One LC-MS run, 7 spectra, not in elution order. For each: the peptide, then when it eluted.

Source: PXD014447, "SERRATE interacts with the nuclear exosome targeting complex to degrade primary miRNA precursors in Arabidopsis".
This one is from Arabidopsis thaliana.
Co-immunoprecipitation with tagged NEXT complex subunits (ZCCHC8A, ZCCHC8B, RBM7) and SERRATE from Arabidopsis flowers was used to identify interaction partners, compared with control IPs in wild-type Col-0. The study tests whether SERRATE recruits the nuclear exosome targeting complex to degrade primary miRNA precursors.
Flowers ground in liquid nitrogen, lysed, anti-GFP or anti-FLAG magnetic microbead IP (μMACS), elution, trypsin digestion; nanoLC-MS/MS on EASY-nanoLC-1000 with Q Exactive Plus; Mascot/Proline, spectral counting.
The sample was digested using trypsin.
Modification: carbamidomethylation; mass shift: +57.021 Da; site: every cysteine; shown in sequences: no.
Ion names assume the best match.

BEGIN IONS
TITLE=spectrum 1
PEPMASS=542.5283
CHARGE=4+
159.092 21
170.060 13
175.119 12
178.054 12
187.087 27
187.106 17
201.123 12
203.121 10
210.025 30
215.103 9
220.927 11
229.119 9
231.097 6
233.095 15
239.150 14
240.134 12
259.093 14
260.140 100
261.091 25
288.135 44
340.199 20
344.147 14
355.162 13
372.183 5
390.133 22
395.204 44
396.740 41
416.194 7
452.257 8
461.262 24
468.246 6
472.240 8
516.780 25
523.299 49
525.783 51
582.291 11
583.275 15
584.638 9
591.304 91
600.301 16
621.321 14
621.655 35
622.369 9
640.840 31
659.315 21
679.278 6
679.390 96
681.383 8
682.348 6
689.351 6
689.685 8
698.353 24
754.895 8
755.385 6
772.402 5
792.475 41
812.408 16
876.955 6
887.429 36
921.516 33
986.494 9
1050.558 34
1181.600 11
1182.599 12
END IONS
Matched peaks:
ion	m/z
y1 +R	175.119
y3 +GY	395.204
y4 +K	523.299
y5 +V	622.369
y6 +G	679.390
y6^2	340.199
y7 +L	792.475
y7^2	396.740
y8 +E	921.516
y8^2	461.262
y9 +E	1050.558
y9^2	525.783
y10 +M	1181.600
y10^2	591.304
y11^2 +V	640.840
y12^2 +D	698.353
y13^2 +L	754.895
y14^2 +D	812.408
y15^3 +K	584.638
y17^3 +WQ	689.351
b2 +TW	288.135
b3 +Q	416.194
b5 +KD	659.315
b6 +L	772.402
b7 +D	887.429
b8 +V	986.494
y8-H2O^2	452.257
y9-H2O^2	516.780
a2	260.140
int. DV-CO	187.106
int. DL-CO	201.123
int. DV	215.103
int. DL	229.119
int. EE-CO	231.097
int. ME-CO	233.095
int. EE	259.093
int. ME	261.091
int. DLD	344.147
int. MEE	390.133
int. KDLD	472.240
imm(W)	159.092
y17^3+i	689.685
y10+i	1182.599
Proposed peptide: TWQKDLDVMEELGVKGYR
Probability correct: 99%
Other candidates: none
RT: 134.2 min

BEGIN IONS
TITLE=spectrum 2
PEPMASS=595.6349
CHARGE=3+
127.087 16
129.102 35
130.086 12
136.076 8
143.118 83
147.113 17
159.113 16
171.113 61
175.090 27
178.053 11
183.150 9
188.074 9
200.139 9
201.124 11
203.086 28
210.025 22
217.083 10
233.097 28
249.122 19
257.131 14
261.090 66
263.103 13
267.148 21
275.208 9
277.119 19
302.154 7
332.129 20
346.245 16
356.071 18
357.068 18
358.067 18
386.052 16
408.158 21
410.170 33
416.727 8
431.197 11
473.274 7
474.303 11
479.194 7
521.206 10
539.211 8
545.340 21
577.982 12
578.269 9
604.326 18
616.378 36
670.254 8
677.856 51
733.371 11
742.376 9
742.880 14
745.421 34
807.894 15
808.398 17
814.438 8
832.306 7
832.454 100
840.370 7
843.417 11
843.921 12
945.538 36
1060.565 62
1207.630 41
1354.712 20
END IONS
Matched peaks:
ion	m/z
y1 +K	147.113
y2 +K	275.208
y3 +A	346.245
y4 +Q	474.303
y5 +A	545.340
y6 +A	616.378
y7 +E	745.421
y8 +S	832.454
y8^2	416.727
y9 +L	945.538
y9^2	473.274
y10 +D	1060.565
y11 +F	1207.630
y11^2	604.326
y12 +F	1354.712
y12^2	677.856
y13^2 +E	742.376
y14^2 +M	807.894
y15^2 +A	843.417
b2 +VA	171.113
b3 +M	302.154
b4 +E	431.197
b5 +F	578.269
y1-H2O	129.102
y1-NH3	130.086
y8-H2O	814.438
y13-H2O^2	733.371
a2	143.118
int. AM-CO	175.090
int. AK	200.139
int. LS	201.124
int. AM	203.086
int. SE	217.083
int. ME-CO	233.097
int. EF-CO	249.122
int. ME	261.090
int. FD	263.103
int. EF	277.119
int. AME	332.129
int. MEF	408.158
int. FFD	410.170
int. AMEF	479.194
int. EFFD	539.211
y13^2+i	742.880
y14^2+i	808.398
y15^2+i	843.921
Proposed peptide: VAMEFFDLSEAAQAKK
Probability correct: 99%
Other candidates: none
RT: 117.5 min

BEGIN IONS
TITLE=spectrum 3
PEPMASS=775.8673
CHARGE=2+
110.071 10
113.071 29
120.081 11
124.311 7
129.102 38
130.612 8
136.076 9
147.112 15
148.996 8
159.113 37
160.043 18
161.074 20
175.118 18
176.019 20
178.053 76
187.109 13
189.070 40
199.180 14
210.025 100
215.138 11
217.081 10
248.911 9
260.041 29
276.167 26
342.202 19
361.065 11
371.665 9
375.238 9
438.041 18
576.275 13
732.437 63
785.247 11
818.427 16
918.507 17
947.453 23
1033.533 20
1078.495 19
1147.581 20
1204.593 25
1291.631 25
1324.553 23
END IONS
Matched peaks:
ion	m/z
y1 +R	175.118
y2 +T	276.167
y3 +V	375.238
y6 +PFL	732.437
y8 +GE	918.507
y9 +D	1033.533
y11 +GG	1147.581
y12 +G	1204.593
y13 +S	1291.631
b2 +GM	189.070
a2	161.074
imm(F)	120.081
Proposed peptide: GMASGGGDGEPFLVTR
Probability correct: 99%
Other candidates: none
RT: 93.4 min

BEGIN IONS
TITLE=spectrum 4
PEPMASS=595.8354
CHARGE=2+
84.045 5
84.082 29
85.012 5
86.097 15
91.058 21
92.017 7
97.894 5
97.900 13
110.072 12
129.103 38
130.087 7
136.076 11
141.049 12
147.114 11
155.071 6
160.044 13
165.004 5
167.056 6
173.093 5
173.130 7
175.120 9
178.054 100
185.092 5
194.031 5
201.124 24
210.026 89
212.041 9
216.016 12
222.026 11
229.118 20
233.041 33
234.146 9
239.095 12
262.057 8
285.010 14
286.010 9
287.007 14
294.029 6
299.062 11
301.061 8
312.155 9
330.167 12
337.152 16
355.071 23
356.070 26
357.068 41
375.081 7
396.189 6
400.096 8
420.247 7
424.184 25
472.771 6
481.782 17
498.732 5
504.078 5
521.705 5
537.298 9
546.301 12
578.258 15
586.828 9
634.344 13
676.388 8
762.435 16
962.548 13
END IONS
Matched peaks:
ion	m/z
y1 +K	147.114
y2 +S	234.146
y4 +VS	420.247
y6 +VD	634.344
y7 +K	762.435
y9 +TV	962.548
y9^2	481.782
y10^2 +E	546.301
b2 +VE	229.118
b3 +T	330.167
y1-H2O	129.103
y1-NH3	130.087
y9-H2O^2	472.771
y10-H2O^2	537.298
b3-H2O	312.155
a2	201.124
precursor-H2O^2	586.828
imm(E-H2O)	84.045
imm(K-NH3)	84.082
Proposed peptide: VETVKVDVSSK
Probability correct: 99%
Other candidates: none
RT: 50.2 min

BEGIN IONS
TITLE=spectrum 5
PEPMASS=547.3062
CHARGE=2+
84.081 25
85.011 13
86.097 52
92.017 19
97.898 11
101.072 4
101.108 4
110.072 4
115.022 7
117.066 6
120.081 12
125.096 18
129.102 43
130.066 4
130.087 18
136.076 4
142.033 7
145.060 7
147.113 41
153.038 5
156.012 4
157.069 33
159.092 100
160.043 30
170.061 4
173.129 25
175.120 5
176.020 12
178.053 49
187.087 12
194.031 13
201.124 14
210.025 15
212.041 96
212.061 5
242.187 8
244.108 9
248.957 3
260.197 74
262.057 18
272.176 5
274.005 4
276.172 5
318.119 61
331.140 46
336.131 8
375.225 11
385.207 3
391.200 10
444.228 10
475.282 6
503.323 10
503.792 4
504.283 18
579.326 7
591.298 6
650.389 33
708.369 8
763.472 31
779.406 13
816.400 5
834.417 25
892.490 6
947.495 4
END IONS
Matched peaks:
ion	m/z
y1 +K	147.113
y2 +L	260.197
y3 +D	375.225
y4 +K	503.323
y5 +F	650.389
y6 +L	763.472
y7^2 +W	475.282
y8^2 +G	503.792
b2 +SG	145.060
b3 +W	331.140
b4 +L	444.228
b5 +F	591.298
b7 +KD	834.417
b8 +L	947.495
y1-H2O	129.102
y1-NH3	130.087
y2-H2O	242.187
b7-H2O	816.400
a2	117.066
int. GW	244.108
int. FK	276.172
int. FKD	391.200
int. LFKD	504.283
imm(K-NH3)	84.081
imm(L/I)	86.097
imm(K)	101.108
imm(F)	120.081
imm(W)	159.092
Proposed peptide: SGWLFKDLK
Probability correct: 99%
Other candidates: none
RT: 107.0 min

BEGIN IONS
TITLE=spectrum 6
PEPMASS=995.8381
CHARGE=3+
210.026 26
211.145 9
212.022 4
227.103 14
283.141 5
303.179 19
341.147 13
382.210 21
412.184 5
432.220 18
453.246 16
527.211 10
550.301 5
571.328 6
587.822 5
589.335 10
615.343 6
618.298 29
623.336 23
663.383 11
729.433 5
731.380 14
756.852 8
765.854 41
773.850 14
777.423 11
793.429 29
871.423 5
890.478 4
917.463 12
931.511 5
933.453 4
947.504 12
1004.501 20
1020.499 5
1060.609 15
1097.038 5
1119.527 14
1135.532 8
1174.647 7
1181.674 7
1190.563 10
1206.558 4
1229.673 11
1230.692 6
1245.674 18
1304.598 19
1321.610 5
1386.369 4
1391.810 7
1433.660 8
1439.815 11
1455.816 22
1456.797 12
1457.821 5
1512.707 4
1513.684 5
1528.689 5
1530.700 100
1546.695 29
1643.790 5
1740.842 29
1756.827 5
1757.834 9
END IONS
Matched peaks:
ion	m/z
y2 +QR	303.179
y3 +E	432.220
y4 +W	618.298
y5 +L	731.380
y6 +W	917.463
y7 +S	1004.501
y8 +D	1119.527
y9 +A	1190.563
y10 +N	1304.598
y11 +E	1433.660
y12 +P	1530.700
y12^2	765.854
y13 +I	1643.790
y14 +P	1740.842
y19^2	1097.038
b5	589.335
b7 +GF	793.429
b8 +P	890.478
b9 +G	947.504
b11 +IN	1174.647
b11^2	587.822
b12 +A	1245.674
b12^2	623.336
b14 +PI	1455.816
y12-H2O	1512.707
y12-NH3	1513.684
y12-H2O^2	756.852
b5-H2O	571.328
b7-CH4SO	729.433
b12-CH4SO	1181.674
b14-CH4SO	1391.810
int. PI	211.145
int. PE	227.103
int. NAP	283.141
int. PEN	341.147
int. PGIN	382.210
int. PENA	412.184
int. PGINA	453.246
int. PENAD	527.211
int. PGINAP	550.301
Proposed peptide: KIM(ox)TVGFPGINAPIPENADSWLWEQR
Probability correct: 99%
Other candidates: none
RT: 136.8 min

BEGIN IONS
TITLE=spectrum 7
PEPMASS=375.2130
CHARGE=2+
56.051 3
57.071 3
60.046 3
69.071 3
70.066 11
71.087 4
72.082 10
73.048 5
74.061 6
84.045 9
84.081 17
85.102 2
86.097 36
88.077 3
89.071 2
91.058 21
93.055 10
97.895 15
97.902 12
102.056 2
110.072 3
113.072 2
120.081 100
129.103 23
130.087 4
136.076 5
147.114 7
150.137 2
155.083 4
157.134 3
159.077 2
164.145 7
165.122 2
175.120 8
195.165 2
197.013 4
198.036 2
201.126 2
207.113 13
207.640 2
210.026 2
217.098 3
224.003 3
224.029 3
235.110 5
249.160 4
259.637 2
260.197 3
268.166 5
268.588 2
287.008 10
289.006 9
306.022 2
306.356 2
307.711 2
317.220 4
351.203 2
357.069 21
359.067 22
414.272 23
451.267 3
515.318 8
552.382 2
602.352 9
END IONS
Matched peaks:
ion	m/z
y1 +K	147.114
y2 +L	260.197
y3 +G	317.220
y4 +P	414.272
y4^2	207.640
y5 +T	515.318
y6 +S	602.352
b2 +FS	235.110
y1-H2O	129.103
y1-NH3	130.087
y5-H2O^2	249.160
b2-H2O	217.098
a2	207.113
int. PG	155.083
int. PGL	268.166
imm(S)	60.046
imm(P)	70.066
imm(T)	74.061
imm(K-NH3)	84.081
imm(L/I)	86.097
imm(F)	120.081
Proposed peptide: FSTPGLK
Probability correct: 99%
Other candidates: none
RT: 59.5 min